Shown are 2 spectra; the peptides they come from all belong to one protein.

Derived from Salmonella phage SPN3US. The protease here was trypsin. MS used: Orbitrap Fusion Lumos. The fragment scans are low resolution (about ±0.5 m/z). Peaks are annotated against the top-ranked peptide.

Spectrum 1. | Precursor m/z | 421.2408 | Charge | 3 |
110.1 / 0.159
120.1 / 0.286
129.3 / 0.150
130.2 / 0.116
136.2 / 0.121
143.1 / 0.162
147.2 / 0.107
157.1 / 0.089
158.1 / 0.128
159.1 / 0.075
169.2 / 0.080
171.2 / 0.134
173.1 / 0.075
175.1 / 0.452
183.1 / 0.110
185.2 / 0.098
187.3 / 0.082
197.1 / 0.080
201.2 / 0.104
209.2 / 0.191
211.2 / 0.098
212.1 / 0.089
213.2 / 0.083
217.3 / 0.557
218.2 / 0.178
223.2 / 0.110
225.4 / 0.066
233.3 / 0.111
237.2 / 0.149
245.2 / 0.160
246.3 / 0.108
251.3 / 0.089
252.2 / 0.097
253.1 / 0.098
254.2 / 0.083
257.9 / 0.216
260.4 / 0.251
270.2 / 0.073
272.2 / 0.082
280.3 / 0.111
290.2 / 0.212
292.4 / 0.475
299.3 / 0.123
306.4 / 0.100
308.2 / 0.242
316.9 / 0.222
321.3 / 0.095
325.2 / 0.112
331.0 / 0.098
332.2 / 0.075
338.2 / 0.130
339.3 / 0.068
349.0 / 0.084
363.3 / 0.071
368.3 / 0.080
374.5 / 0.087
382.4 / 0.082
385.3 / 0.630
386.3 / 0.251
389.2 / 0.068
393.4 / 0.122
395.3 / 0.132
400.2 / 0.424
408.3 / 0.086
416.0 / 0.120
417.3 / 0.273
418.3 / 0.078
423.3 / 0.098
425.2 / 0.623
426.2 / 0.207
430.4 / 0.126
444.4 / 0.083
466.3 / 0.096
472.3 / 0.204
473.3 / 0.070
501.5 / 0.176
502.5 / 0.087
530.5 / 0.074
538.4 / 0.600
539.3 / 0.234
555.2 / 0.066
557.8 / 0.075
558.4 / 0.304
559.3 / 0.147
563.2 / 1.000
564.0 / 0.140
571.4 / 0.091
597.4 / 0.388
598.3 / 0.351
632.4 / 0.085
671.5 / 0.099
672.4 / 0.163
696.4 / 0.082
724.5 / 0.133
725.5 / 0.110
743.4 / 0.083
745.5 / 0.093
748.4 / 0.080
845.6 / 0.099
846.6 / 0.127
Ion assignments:
mz,ion
175.1,y1 +R
338.2,y2 +Y
425.2,y3 +S
538.4,y4 +L
748.4,y6 +PL
845.6,y7 +P
423.3,y7^2
501.5,y8^2 +R
557.8,y9^2 +L
417.3,b3 +M(ox)LR
257.9,b4^2 +P
306.4,b5^2 +P
724.5,b6 +L
400.2,b3-17
120.1,a1
389.2,a3
136.2,Imm-Y
418.3,b3 M+1
426.2,y3 M+1
539.3,y4 M+1
Match: M(ox)LRPPLLSYR (confidence 99%)

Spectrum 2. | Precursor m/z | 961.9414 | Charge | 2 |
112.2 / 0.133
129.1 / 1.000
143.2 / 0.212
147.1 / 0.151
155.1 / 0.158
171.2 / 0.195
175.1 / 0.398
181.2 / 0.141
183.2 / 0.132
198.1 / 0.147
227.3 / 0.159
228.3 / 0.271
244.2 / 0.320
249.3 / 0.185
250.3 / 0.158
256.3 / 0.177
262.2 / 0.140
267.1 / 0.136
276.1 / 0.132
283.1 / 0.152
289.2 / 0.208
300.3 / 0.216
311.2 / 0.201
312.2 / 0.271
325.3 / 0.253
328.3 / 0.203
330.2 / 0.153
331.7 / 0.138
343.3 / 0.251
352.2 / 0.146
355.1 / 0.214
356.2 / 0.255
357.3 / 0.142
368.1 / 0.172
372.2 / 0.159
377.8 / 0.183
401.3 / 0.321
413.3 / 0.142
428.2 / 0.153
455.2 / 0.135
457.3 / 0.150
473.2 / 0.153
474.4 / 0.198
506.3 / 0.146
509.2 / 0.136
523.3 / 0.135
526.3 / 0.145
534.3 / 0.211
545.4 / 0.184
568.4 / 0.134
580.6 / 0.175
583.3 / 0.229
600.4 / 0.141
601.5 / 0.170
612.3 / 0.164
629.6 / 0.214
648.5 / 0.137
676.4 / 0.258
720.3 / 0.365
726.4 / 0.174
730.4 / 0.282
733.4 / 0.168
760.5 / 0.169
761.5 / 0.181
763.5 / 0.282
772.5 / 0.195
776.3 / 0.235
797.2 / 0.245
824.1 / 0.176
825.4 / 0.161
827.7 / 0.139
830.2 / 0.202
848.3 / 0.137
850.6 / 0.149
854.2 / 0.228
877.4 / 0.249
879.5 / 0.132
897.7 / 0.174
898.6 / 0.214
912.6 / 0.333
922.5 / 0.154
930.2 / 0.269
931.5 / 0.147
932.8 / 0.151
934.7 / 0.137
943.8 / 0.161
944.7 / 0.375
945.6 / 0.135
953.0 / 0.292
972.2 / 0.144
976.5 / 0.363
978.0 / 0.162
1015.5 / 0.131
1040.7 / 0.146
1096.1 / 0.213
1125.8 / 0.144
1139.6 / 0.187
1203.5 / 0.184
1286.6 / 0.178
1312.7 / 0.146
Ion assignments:
mz,ion
147.1,y1 +K
355.1,y3 +HA
526.3,y5 +GN
583.3,y6 +G
730.4,y7 +F
877.4,y8 +M(ox)
1203.5,y10 +YY
726.4,y12^2 +TF
912.6,y15^2 +KDE
228.3,b2 +VK
343.3,b3 +D
720.3,b6 +ETF
129.1,y1-18
325.3,b3-18
455.2,b4-17
545.4,a5
953.0,prec-18^2
Match: VKDETFYYM(ox)FGGNHAK (confidence 99%)

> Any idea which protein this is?
ribonuclease H (SPN3US_0207, G5DEV0).

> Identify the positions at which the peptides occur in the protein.
VKDETFYYMFGGNHAK (250-265), MLRPPLLSYR (364-373).

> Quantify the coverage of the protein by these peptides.
5% (26 of 504 residues).